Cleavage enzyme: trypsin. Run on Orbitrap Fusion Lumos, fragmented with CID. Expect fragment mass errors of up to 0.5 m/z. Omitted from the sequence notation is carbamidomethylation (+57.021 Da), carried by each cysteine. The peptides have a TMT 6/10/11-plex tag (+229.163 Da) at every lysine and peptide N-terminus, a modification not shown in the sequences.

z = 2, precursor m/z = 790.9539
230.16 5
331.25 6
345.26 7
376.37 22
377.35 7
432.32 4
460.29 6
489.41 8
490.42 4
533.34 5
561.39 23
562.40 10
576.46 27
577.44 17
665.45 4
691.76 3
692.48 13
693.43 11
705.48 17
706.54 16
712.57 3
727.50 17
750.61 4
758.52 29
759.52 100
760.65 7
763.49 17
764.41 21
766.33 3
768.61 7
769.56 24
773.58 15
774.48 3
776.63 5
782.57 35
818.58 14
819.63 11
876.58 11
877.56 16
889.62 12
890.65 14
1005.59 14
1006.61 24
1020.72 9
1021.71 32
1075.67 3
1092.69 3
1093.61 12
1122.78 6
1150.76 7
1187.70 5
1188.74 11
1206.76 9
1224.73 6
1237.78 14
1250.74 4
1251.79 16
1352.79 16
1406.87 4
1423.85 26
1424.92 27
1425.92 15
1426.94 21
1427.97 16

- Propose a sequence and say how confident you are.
  TTEMALESLK [99%]

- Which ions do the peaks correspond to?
  376.37 [y1] | 489.41 [y2] | 576.46 [y3] | 705.48 [y4] | 818.58 [y5] | 889.62 [y6] | 1020.72 [y7] | 1250.74 [y9] | 331.25 [b1] | 432.32 [b2] | 561.39 [b3] | 692.48 [b4] | 763.49 [b5] | 876.58 [b6] | 1005.59 [b7] | 1092.69 [b8] | 1187.70 [b9-H2O] | 533.34 [a3] | 377.35 [y1 isotope] | 562.40 [b3 isotope]